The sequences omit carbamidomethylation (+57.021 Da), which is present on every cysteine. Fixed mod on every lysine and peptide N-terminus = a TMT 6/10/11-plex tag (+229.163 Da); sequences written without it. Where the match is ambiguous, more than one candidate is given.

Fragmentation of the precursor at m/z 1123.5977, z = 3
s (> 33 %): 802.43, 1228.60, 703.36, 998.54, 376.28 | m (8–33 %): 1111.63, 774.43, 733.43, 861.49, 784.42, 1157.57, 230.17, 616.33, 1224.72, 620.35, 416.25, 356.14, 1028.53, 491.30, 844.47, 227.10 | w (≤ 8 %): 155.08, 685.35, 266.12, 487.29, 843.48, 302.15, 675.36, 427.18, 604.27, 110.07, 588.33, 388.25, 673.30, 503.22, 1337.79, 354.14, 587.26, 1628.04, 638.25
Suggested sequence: WAESVPEEAPGFSNTSLIILHQLEDK
Confidence in the match: 99%
Other candidates: none close
Modified residues: only the fixed ones
Chemical formula: C147[13C]8H240N34[15N]2O47
Theoretical neutral mass: 3367.7706 Da
Precursor mass error: +0.2 ppm
Bond coverage: 17 of 25
Organism: Homo sapiens
Observed mass: 3367.771 Da
Order not shown by the fragments: P6-E7, P10-L17
Fragment annotation:
immonium H: 110.07
internal-PG: 155.08
internal-PE: 227.10
cleaved tag: 230.17
internal-HQ: 266.12
internal-PGF: 302.15
internal-PEE: 356.14
y1: 376.28
a1: 388.25
b1: 416.25
internal-PEEA: 427.18
b2: 487.29
y2: 491.30
internal-PGFSN: 503.22
a3: 588.33
internal-PGFSNT: 604.27
b3: 616.33
y3: 620.35
a4: 675.36
b4-H2O: 685.35
b4: 703.36
y4: 733.43
a5: 774.43
b5-H2O: 784.42
b5: 802.43
y5-H2O: 843.48
y5-NH3: 844.47
y5: 861.49
y6: 998.54
b7: 1028.53
y7: 1111.63
b8: 1157.57
y8: 1224.72
b9: 1228.60
y9: 1337.79

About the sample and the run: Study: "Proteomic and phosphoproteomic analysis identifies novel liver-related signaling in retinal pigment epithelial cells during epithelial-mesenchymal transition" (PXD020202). This sample is of Homo sapiens origin. The sample: strain: hiPSC-derived retinal pigment epithelium (from IMR-90 fibroblast iPSCs); material: cells. The protease here was trypsin. Measured on Q Exactive. Charge deconvolution was applied to those fragments whose charge was readable.